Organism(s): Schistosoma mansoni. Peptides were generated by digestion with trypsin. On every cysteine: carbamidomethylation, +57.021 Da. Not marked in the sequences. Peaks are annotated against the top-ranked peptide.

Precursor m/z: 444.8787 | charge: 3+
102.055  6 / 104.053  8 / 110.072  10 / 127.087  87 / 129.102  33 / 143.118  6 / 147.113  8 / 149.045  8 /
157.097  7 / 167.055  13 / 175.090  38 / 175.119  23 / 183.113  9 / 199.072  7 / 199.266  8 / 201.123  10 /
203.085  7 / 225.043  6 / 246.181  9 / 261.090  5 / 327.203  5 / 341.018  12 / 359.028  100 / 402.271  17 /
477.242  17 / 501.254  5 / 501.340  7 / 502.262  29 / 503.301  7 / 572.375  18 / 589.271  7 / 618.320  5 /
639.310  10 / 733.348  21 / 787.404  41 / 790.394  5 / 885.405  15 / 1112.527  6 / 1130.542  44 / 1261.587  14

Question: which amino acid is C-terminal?
That is arginine (R).

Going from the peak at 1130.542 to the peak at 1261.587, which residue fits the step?
The gap comes to 131.045. The residue that fits is methionine (M), residue mass 131.040.

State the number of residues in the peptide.
Residue count: 11.

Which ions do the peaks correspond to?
{"immonium E": 102.055, "immonium M": 104.053, "a2": 175.090, "y1": 175.119, "b2": 203.085, "y8 2+": 501.254, "y4": 502.262, "y6": 787.404, "y7-NH3": 885.405, "y9-H2O": 1112.527, "y9": 1130.542, "y10": 1261.587}

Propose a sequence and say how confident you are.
{"AMEVDERPTER": "firm"}

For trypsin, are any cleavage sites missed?
It has none.

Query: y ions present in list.
y1, y4, y6, y8, y9 and y10.